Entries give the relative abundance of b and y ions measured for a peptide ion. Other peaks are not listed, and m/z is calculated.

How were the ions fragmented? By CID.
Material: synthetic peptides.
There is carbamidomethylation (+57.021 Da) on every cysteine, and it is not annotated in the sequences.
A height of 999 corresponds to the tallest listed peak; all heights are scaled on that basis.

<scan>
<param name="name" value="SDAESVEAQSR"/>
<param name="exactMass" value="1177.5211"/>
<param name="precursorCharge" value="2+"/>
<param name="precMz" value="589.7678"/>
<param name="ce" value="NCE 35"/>
<mass_to_charge>175.119 203.066 262.151 274.103 345.182 388.698 390.210 403.146 453.220 461.247 488.738 490.178 546.252 689.358 718.289 776.390 789.326 905.432 917.385 976.469 1004.417</mass_to_charge>
<intensity>61 122 245 143 20 41 326 387 41 795 367 285 306 612 387 999 285 224 224 102 122</intensity>
<assignment>"y1" "b2" "y2" "b3" "y6 2+" "y7 2+" "y3" "b4" "y8 2+" "y4" "y9 2+" "b5" "y10 2+" "y6" "b7" "y7" "b8" "y8" "b9" "y9" "b10"</assignment>
</scan>

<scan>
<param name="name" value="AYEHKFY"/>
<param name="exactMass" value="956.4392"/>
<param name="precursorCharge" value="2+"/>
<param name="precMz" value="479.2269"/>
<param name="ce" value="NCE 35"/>
<mass_to_charge>182.081 235.108 297.655 329.150 362.177 364.150 388.690 443.708 457.245 501.209 594.303 629.304 723.346 776.373 886.409</mass_to_charge>
<intensity>356 616 55 342 342 96 725 985 479 205 958 410 999 547 41</intensity>
<assignment>"y1" "b2" "y4 2+" "y2" "y5 2+" "b3" "b6 2+" "y6 2+" "y3" "b4" "y4" "b5" "y5" "b6" "y6"</assignment>
</scan>

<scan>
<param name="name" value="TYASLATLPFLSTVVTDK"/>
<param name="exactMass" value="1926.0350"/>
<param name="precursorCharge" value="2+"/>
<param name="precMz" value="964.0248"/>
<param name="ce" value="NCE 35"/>
<mass_to_charge>363.187 462.256 536.271 607.309 662.372 696.393 708.356 749.404 821.440 1106.609 1219.693 1320.741 1391.778</mass_to_charge>
<intensity>20 20 20 20 10 10 20 40 110 999 140 160 100</intensity>
<assignment>"y3" "y4" "b5" "b6" "y6" "y13 2+" "b7" "y7" "b8" "y10" "y11" "y12" "y13"</assignment>
</scan>

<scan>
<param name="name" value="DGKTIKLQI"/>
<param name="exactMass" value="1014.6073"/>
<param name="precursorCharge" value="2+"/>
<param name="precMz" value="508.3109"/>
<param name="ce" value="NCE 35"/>
<mass_to_charge>173.056 260.160 301.151 322.192 358.239 373.245 378.734 402.198 422.287 442.764 450.797 501.340 515.282 614.424 643.377 715.471 756.461 884.520</mass_to_charge>
<intensity>10 50 70 10 50 80 40 130 210 310 999 130 120 280 100 679 180 60</intensity>
<assignment>"b2" "y2" "b3" "b6 2+" "y6 2+" "y3" "b7 2+" "b4" "y7 2+" "b8 2+" "y8 2+" "y4" "b5" "y5" "b6" "y6" "b7" "b8"</assignment>
</scan>

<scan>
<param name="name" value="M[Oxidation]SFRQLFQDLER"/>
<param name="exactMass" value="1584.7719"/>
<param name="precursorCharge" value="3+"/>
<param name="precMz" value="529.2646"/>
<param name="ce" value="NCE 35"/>
<mass_to_charge>175.119 235.075 269.626 304.162 330.669 333.655 382.143 390.197 404.203 417.246 460.745 463.731 532.273 538.244 585.274 602.825 641.816 660.331 666.303 676.359 706.337 719.875 779.387 807.400 920.484 926.455</mass_to_charge>
<intensity>120 40 13 93 120 253 93 386 186 320 53 346 80 27 213 80 27 999 346 333 53 173 320 413 13 107</intensity>
<assignment>"y1" "b2" "b4 2+" "y2" "y5 2+" "b5 2+" "b3" "b6 2+" "y6 2+" "y3" "y7 2+" "b7 2+" "y4" "b4" "b9 2+" "y9 2+" "b10 2+" "y5" "b5" "y10 2+" "b11 2+" "y11 2+" "b6" "y6" "y7" "b7"</assignment>
</scan>

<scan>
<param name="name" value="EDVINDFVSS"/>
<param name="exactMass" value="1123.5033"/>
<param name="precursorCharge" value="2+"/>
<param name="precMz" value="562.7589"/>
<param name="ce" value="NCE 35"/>
<mass_to_charge>193.082 439.219 457.229 668.289 686.299 932.436 1019.468</mass_to_charge>
<intensity>200 599 200 400 400 999 200</intensity>
<assignment>"y2" "y4" "b4" "y6" "b6" "b8" "b9"</assignment>
</scan>

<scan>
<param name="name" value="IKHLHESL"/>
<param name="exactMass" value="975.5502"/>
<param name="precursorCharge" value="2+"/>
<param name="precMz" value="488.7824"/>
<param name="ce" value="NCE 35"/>
<mass_to_charge>219.134 242.186 243.121 348.177 368.193 379.245 423.235 432.240 598.320 629.388 735.378 758.431 845.463 863.473</mass_to_charge>
<intensity>100 320 40 50 80 220 739 460 170 220 999 150 30 50</intensity>
<assignment>"y2" "b2" "y4 2+" "y3" "y6 2+" "b3" "b7 2+" "y7 2+" "y5" "b5" "y6" "b6" "b7" "y7"</assignment>
</scan>

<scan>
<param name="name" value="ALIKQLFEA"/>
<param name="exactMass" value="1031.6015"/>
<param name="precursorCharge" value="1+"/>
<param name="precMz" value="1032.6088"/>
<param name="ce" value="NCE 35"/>
<mass_to_charge>426.307 554.366 607.309 667.450 735.404 814.519 848.488 943.561 961.572</mass_to_charge>
<intensity>40 210 80 330 240 639 120 999 10</intensity>
<assignment>"b4" "b5" "y5" "b6" "y6" "b7" "y7" "b8" "y8"</assignment>
</scan>